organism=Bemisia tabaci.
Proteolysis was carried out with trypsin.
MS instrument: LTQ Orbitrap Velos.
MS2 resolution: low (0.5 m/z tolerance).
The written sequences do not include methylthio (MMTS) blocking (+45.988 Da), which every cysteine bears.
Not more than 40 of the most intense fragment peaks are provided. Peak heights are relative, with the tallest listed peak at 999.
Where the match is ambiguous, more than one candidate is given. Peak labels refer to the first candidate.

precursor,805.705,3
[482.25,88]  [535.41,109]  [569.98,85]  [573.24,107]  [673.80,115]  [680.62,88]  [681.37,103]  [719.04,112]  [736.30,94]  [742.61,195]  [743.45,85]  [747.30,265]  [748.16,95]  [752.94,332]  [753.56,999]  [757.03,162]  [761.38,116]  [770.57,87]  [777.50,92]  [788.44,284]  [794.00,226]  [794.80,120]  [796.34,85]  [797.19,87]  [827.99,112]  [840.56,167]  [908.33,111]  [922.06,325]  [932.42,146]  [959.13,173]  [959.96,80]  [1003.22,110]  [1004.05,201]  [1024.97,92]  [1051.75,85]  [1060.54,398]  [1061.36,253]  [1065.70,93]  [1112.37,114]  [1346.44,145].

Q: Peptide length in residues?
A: It contains 20 residues.

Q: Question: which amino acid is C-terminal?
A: K = lysine.

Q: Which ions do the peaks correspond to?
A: 1060.54 y17^2, 752.94 y18^3, 922.06 y15^2, 742.61 y12^2, 959.13 b16^2, 840.56 y14^2, 932.42 b8, 1346.44 y11, 761.38 y6, 673.80 y11^2, 1112.37 y9, 827.99 b14^2, 908.33 y7, 535.41 b9^2, 573.24 b5, 736.30 b6, 482.25 y4-NH3, 680.62 b12^2

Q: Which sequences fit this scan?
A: SAHNYYPVHSFGFFFDQHSK [99%]

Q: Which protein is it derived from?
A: Vitellogenin (BEMITA_LOCUS6365, A0A9P0F443), residues 811 to 830 (shared; other genes: 1).